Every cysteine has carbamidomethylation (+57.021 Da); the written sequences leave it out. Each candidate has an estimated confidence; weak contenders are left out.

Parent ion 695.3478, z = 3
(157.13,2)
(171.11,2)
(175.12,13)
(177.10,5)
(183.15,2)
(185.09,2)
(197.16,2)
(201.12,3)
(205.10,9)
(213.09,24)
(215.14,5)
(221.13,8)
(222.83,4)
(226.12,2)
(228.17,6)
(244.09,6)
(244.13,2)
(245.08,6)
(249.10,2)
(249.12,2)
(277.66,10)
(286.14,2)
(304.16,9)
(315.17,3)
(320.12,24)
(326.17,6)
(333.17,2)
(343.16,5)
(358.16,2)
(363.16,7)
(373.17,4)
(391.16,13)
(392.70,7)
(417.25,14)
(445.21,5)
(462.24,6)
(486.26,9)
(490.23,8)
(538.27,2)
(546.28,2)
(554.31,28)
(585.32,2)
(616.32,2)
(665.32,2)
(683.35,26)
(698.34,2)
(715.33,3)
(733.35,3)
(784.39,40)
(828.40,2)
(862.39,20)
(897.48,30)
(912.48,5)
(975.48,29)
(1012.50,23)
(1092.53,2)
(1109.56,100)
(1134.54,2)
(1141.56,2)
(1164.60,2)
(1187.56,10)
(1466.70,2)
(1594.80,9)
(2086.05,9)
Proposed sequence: FGDAVKDELPDLTEHIER (confidence 99%)
Molecular formula: C91H142N24O32
Calculated mass: 2083.0222 Da
Mass error: -0.3 ppm
Neutral mass: 2083.022 Da
Fragment assignments:
1109.56  y9
784.39  y6
897.48  y7
975.48  b9
554.31  y4
683.35  y5
213.09  internal PD
320.12  b3
1012.50  y8
862.39  b8
417.25  y3
175.12  y1
391.16  b4
1187.56  b11
277.66  y4 2+
486.26  internal KDEL
1594.80  y13
304.16  y2
205.10  b2
490.23  b5
363.16  a4
392.70  y6 2+
462.24  a5
245.08  internal DE
244.09  internal GDA
228.17  internal VK
326.17  internal LPD
177.10  a2
215.14  internal LT
343.16  internal GDAV
733.35  b7
244.13  internal KD
333.17  y5-H2O 2+
185.09  internal PD-CO
546.28  y9-H2O 2+
286.14  internal DAV
1466.70  y12
171.11  internal AV
1092.53  y9-NH3

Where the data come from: The origin of the sample is Verticillium dahliae JR2. The sample: strain: JR2; material: mycelium; medium: simulated xylem medium; time: 2 days; extract: GFP pull-down eluate. Protease for the digest: trypsin. Tandem mass spectra were obtained on Q Exactive HF. Processing: isotope clusters collapsed and converted to charge 1; other peaks left as measured.